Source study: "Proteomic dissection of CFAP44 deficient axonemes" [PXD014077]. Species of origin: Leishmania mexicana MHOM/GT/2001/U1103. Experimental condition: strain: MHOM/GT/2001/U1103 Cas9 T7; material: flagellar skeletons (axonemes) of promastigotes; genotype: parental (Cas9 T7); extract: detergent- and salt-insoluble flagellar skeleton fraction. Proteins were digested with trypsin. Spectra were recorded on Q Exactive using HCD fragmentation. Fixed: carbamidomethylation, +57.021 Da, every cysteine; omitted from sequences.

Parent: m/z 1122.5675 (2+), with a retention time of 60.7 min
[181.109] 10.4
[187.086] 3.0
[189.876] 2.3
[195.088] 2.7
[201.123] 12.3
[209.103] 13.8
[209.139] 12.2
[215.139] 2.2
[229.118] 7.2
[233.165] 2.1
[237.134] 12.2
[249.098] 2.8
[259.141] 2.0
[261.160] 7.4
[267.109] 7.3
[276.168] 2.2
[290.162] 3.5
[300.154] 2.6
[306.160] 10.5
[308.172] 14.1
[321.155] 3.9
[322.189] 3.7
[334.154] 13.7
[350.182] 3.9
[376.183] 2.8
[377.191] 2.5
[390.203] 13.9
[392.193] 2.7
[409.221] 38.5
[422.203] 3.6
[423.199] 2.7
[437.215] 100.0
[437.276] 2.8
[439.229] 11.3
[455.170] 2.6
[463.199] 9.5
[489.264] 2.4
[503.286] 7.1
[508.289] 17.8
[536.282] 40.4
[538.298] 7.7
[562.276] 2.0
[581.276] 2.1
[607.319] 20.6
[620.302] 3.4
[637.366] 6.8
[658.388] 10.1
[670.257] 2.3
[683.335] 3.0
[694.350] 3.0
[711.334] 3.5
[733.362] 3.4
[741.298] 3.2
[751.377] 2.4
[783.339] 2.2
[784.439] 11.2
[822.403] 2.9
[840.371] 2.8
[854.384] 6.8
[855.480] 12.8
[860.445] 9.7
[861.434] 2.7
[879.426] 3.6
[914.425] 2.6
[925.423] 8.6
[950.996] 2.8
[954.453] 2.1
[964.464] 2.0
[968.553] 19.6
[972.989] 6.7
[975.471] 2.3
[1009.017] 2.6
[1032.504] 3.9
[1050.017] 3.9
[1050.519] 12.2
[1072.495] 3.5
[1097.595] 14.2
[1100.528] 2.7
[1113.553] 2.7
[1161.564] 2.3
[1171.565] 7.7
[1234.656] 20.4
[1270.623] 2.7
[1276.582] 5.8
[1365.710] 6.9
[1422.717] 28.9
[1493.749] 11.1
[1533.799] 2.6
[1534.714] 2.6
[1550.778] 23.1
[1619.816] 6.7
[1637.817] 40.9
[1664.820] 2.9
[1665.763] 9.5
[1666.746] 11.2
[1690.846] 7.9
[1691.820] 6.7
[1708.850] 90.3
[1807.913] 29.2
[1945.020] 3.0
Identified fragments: y2 +TR = 276.168; y3 +Y = 439.229; y4 +V = 538.298; y5 +V = 637.366; y6 +F = 784.439; y7 +A = 855.480; y8 +I = 968.553; y9 +E = 1097.595; y10 +H = 1234.656; y11 +M = 1365.710; y12 +G = 1422.717; y13 +A = 1493.749; y14 +G = 1550.778; y15 +S = 1637.817; y16 +A = 1708.850; y17 +V = 1807.913; y18++ +H = 972.989; b2 +DI = 229.118; b3 +A = 300.154; b4 +H = 437.215; b5 +V = 536.282; b6 +A = 607.319; b7 +S = 694.350; b8 +G = 751.377; b9 +A = 822.403; b10 +G = 879.426; b13 +MHE = 1276.582; y2-NH3 = 259.141; y3-NH3 = 422.203; y15-H2O = 1619.816; y16-H2O = 1690.846; y16-NH3 = 1691.820; y18-NH3++ = 964.464; b8-H2O = 733.362; a2 = 201.123; a4 = 409.221; a5 = 508.289; precursor-H2O++ = 1113.553; int(AH-CO) = 181.109; int(AH) = 209.103; int(HV-CO) = 209.139; int(HV) = 237.134; int(HE-H2O) = 249.098; int(HE) = 267.109; int(AHV) = 308.172; int(IAH) = 322.189; int(GMHE) = 455.170
Best match: DIAHVASGAGMHEIAFVVYTR (secure)
Molecular formula: C100H154N28O29S
Share of listed intensity explained: 74%
Bonds covered: 18 of 20
Order not fixed by the main ion series: D1-I2, T20-R21